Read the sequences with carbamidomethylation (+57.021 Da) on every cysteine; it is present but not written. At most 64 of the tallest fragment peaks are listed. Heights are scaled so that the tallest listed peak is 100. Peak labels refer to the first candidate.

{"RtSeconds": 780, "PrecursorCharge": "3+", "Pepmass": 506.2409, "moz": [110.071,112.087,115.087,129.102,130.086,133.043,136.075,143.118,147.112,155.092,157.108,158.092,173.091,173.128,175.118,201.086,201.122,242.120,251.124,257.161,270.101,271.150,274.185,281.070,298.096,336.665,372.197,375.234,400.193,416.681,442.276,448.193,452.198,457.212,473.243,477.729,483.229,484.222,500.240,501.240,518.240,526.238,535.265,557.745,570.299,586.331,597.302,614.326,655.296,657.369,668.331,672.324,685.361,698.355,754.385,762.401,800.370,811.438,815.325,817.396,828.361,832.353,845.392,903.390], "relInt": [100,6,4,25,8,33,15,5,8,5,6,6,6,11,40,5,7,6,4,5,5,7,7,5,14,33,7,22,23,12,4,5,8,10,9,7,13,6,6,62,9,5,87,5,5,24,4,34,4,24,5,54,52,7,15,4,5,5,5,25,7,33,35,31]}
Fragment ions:
| m/z | ion |
|---|---|
| 175.118 | y1 |
| 274.185 | y2 |
| 375.234 | y3 |
| 535.265 | y4 |
| 672.324 | y5 |
| 336.665 | y5(2+) |
| 832.353 | y6 |
| 416.681 | y6(2+) |
| 903.390 | y7 |
| 452.198 | y7(2+) |
| 271.150 | b2 |
| 400.193 | b3 |
| 501.240 | b4 |
| 251.124 | b4(2+) |
| 614.326 | b5 |
| 685.361 | b6 |
| 845.392 | b7 |
| 157.108 | y1-H2O |
| 158.092 | y1-NH3 |
| 257.161 | y2-NH3 |
| 518.240 | y4-NH3 |
| 655.296 | y5-NH3 |
| 815.325 | y6-NH3 |
| 483.229 | b4-H2O |
| 242.120 | b4-H2O(2+) |
| 597.302 | b5-NH3 |
| 668.331 | b6-NH3 |
| 828.361 | b7-NH3 |
| 372.197 | a3 |
| 473.243 | a4 |
| 586.331 | a5 |
| 657.369 | a6 |
| 817.396 | a7 |
| 500.240 | precursor-H2O(3+) |
| 173.128 | internal TV-CO |
| 201.122 | internal TV |
| 270.101 | internal CH-CO |
| 298.096 | internal CH |
| 110.071 | immonium H |
| 112.087 | immonium R-NH3 |
| 133.043 | immonium C(cam) |
Rank 1: RNETIACHCTVR
Reliability: 0.99
Runners-up: none found
Molecular formula: C59H101N23O20S2; Matched intensity: 84%; Backbone bonds with an ion: 10 of 11; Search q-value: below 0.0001; Observed mass: 1515.701 Da

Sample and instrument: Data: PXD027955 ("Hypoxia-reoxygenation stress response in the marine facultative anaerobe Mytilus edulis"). The sample derives from Mytilus edulis. Proteins were subjected to digestion with trypsin. Which instrument? Q Exactive.